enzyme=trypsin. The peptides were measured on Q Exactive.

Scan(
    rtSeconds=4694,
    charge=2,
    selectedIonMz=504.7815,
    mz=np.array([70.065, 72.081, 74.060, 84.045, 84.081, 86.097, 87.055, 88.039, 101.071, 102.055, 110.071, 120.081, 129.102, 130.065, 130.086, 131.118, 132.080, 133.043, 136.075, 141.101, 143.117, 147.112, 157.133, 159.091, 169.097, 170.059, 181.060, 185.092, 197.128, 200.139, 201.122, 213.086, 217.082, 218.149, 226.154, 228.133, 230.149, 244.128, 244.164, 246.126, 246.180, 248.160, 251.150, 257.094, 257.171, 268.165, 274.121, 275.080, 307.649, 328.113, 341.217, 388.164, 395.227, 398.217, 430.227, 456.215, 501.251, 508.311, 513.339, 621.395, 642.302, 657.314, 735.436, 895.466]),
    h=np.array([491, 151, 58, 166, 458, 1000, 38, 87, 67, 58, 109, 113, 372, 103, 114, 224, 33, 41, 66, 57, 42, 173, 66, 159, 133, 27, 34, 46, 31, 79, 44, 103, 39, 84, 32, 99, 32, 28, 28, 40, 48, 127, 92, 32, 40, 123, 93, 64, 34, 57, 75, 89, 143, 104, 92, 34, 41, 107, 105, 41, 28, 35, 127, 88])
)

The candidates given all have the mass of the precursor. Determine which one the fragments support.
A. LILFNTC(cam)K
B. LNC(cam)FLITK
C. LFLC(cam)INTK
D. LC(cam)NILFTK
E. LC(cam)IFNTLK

Option D: LC(cam)NILFTK. Matches (b and y ions) = 2 for A, 6 for B, 3 for C, 10 for D and 4 for E.

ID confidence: 99%
Fragment assignments:
m/z 74.060: immonium T
m/z 84.081: immonium K-NH3
m/z 86.097: immonium L/I
m/z 87.055: immonium N
m/z 120.081: immonium F
m/z 129.102: y(1)-H2O
m/z 130.086: y(1)-NH3
m/z 133.043: immonium C(cam)
m/z 147.112: y(1)
m/z 230.149: y(2)-H2O
m/z 246.126: a(2)
m/z 248.160: y(2)
m/z 274.121: b(2)
m/z 341.217: int(NIL)
m/z 388.164: b(3)
m/z 395.227: y(3)
m/z 501.251: b(4)
m/z 508.311: y(4)
m/z 621.395: y(5)
m/z 735.436: y(6)
m/z 895.466: y(7)